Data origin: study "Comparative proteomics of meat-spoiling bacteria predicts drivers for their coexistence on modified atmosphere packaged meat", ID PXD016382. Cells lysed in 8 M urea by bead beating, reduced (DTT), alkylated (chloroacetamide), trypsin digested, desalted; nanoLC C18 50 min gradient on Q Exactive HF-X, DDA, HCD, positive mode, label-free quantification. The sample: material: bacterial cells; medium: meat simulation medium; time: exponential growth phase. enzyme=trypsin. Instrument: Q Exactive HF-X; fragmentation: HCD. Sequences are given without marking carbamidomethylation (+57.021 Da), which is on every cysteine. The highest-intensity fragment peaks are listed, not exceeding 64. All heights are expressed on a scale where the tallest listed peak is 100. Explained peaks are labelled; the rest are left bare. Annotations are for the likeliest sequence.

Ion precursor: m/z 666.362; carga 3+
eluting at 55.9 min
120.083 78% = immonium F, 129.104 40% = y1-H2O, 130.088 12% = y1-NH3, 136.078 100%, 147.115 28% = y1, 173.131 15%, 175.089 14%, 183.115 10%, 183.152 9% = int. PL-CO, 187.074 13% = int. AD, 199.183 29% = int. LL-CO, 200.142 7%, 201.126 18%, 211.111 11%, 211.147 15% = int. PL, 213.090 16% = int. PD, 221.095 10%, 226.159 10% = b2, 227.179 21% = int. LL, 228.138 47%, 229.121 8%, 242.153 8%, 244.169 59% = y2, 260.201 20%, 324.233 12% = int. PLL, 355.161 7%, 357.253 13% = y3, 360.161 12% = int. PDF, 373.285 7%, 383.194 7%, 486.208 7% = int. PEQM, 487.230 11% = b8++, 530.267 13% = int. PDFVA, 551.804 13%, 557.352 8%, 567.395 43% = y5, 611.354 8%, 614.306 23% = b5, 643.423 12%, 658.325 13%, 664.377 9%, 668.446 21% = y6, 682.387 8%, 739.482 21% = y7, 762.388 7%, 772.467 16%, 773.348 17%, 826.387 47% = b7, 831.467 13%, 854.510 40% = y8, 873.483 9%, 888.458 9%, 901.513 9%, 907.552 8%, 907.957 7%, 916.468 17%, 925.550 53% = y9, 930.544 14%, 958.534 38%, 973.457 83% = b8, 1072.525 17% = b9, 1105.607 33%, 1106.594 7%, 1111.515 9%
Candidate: KPEQMPDFVADATPLLPK
Confidence in the match: 99%
Modified residues: none; Intensity explained: 57%; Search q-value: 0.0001; Precursor neutral mass: 1996.064 Da; Order taken from the database: K1-P2, E3-M5, P6-D7, P14-L15
Further peaks fit a co-eluting peptide: LNFGEEAQAILK (2+), giving 228.138 b2, 260.201 y2, 373.285 y3, 643.423 y6, 772.467 y7, 901.513 y8, 958.534 y9, 1105.607 y10